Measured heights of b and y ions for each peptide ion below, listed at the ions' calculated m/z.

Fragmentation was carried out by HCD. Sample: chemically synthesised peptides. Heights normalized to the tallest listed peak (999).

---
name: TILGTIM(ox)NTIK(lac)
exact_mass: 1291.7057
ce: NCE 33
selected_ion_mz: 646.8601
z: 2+
mz_values: [807.428,694.344,486.292,385.245,215.139,547.309,404.218,1191.665,219.134]
intensity_values: [999,277,60,35,32,23,20,18,18]
label: ["y6+","y5+","b5+","b4+","b2+","y4+","y6++","y10+","y1+"]

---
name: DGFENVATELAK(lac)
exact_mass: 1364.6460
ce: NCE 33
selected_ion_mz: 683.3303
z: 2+
mz_values: [173.056,917.494,320.124,459.251,449.167,1046.536,1193.605]
intensity_values: [999,729,328,242,66,45,35]
label: ["b2+","y8+","b3+","y8++","b4+","y9+","y10+"]

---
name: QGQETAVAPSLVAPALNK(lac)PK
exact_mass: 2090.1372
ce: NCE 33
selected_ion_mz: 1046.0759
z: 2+
mz_values: [1306.773,839.499,1377.810,910.536,1009.604,314.146,1476.878,558.325,244.166,615.273,444.282,186.087,443.188,671.409,785.379,714.342,1547.916,1122.688,1209.720,1648.963,544.236,147.113,742.446,1778.006]
intensity_values: [999,673,480,361,149,140,130,119,111,108,85,85,84,81,74,69,65,48,45,37,20,15,15,10]
label: ["y12+","y7+","y13+","y8+","y9+","b3+","y14+","y4+","y2+","b6+","y3+","b2+","b4+","y5+","b8+","b7+","y15+","y10+","y11+","y16+","b5+","y1+","y6+","y17+"]

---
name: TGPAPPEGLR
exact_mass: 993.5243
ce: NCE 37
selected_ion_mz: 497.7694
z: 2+
mz_values: [668.373,334.690,571.320,256.129,739.410,286.164,345.224,836.462,175.119,159.076,474.267,327.166,893.484]
intensity_values: [999,839,430,240,190,140,120,80,50,40,40,30,10]
label: ["y6+","y6++","y5+","b3+","y7+","y5++","y3+","y8+","y1+","b2+","y4+","b4+","y9+"]

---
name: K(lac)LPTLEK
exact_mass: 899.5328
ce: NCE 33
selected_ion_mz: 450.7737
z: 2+
mz_values: [587.340,700.424,147.113,389.239,490.287,294.174,276.155,314.207]
intensity_values: [999,284,213,209,152,148,147,39]
label: ["y5+","y6+","y1+","y3+","y4+","y5++","y2+","b2+"]

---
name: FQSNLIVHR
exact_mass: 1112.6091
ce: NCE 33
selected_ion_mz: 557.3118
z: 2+
mz_values: [838.489,524.330,276.134,411.246,175.119,751.457,637.414,312.178,966.548,363.166,419.748,483.778,590.293,319.211,477.209]
intensity_values: [999,270,265,225,217,154,127,117,56,36,28,24,21,11,10]
label: ["y7+","y4+","b2+","y3+","y1+","y6+","y5+","y2+","y8+","b3+","y7++","y8++","b5+","y5++","b4+"]

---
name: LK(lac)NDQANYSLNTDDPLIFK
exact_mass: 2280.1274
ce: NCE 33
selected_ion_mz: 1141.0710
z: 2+
mz_values: [617.402,314.207,294.181,1262.663,1062.547,407.265,732.429,543.277,428.250,1425.726,1175.631,1539.769,948.504,1610.806,147.113,856.416,742.373,1019.479,847.456,671.336,520.349,1967.935]
intensity_values: [999,387,358,239,177,167,142,133,111,109,105,101,97,89,87,73,69,64,56,38,25,17]
label: ["y5+","b2+","y2+","y11+","y9+","y3+","y6+","b4+","b3+","y12+","y10+","y13+","y8+","y14+","y1+","b7+","b6+","b8+","y7+","b5+","y4+","y17+"]

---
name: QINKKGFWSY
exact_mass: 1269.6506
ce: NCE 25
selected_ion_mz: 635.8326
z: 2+
mz_values: [1029.515,182.081,545.296,269.113,787.377,242.150,915.472,501.780,571.803,1002.552,455.193,356.193,816.473,515.261,1089.584,1142.599]
intensity_values: [999,699,689,609,350,280,210,190,190,180,170,160,140,130,130,100]
label: ["y8+","y1+","b9++","y2+","y6+","b2+","y7+","b8++","y9++","b8+","y3+","b3+","b7+","y8++","b9+","y9+"]

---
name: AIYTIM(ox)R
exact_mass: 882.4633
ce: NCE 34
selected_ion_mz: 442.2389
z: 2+
mz_values: [699.349,536.286,185.128,175.119,435.238,322.154,348.192]
intensity_values: [999,801,525,424,379,156,21]
label: ["y5+","y4+","b2+","y1+","y3+","y2+","b3+"]

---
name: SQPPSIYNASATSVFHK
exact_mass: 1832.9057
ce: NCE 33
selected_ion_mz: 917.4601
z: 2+
mz_values: [809.915,216.098,147.113,1521.770,284.172,1224.601,761.388,431.240,947.495,1061.537,1618.822,718.388,617.341,876.457,530.309]
intensity_values: [999,239,224,156,130,125,115,106,85,82,60,55,52,50,40]
label: ["y15++","b2+","y1+","y14+","y2+","y11+","y14++","y3+","y9+","y10+","y15+","y6+","y5+","y8+","y4+"]